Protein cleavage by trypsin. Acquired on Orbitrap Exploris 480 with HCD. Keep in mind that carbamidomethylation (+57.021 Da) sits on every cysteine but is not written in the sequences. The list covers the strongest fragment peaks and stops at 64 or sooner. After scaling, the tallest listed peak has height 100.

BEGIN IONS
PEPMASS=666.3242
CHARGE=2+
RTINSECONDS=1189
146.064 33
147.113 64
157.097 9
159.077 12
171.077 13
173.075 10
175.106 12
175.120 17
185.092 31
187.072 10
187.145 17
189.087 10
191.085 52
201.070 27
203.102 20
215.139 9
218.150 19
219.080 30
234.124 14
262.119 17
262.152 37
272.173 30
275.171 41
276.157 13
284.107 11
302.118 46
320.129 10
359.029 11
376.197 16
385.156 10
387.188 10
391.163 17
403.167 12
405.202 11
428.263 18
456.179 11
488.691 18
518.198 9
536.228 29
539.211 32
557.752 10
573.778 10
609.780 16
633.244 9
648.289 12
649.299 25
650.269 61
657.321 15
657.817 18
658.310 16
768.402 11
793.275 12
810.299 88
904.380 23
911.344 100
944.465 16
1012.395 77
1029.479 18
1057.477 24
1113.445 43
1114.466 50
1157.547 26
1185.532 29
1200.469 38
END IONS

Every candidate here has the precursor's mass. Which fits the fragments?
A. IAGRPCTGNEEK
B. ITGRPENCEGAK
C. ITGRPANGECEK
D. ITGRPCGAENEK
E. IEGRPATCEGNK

B (ITGRPENCEGAK).

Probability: 99%
Interpreted peaks: 147.11 is y1, 218.15 is y2, 275.17 is y3, 904.38 is y8, 609.78 is y11++, 215.14 is b2, 428.26 is b4, 768.40 is b7, 1057.48 is b9, 557.75 is b10++, 1185.53 is b11, 387.19 is y4-NH3, 187.15 is a2, 1029.48 is a9, 657.32 is precursor-H2O++, 657.82 is precursor-H2O++ 13C
Likely also present: MSTTTCNCNSR, 2+, precursor 666.26. Ions: 175.12 is y1, 219.08 is b2, 262.15 is y2, 320.13 is b3, 376.20 is y3, 536.23 is y4, 650.27 is y5, 810.30 is y6, 911.34 is y7, 1012.40 is y8, 1113.45 is y9, 1200.47 is y10